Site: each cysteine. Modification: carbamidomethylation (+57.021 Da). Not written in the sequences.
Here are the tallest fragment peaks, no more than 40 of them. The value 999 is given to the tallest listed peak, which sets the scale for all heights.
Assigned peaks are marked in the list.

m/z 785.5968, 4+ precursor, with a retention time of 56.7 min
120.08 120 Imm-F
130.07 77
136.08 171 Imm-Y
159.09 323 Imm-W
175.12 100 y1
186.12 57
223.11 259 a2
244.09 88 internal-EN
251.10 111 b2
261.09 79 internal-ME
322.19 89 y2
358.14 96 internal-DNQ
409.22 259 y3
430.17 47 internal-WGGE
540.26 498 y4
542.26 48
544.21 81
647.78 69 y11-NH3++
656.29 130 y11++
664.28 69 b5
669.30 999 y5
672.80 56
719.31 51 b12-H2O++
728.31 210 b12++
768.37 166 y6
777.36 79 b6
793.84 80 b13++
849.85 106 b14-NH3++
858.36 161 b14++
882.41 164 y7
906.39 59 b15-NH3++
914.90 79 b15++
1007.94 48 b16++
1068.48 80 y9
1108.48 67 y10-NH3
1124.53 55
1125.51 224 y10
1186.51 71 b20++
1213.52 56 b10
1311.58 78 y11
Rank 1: SYFEHIGTYDNQMEIWGGENVEMSFR
Posterior probability: 0.99
PTMs: none | Precursor mass error: +3.0 ppm | Matched intensity: 93% | Measured neutral mass: 3138.358 Da | Order taken from the database: S1-Y2, F3-H5, G7-D10, N11-Q12, G18-E19

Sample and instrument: The sample analysed here came from Homo sapiens. The proteins were cleaved with trypsin. Peptide fragmentation: HCD.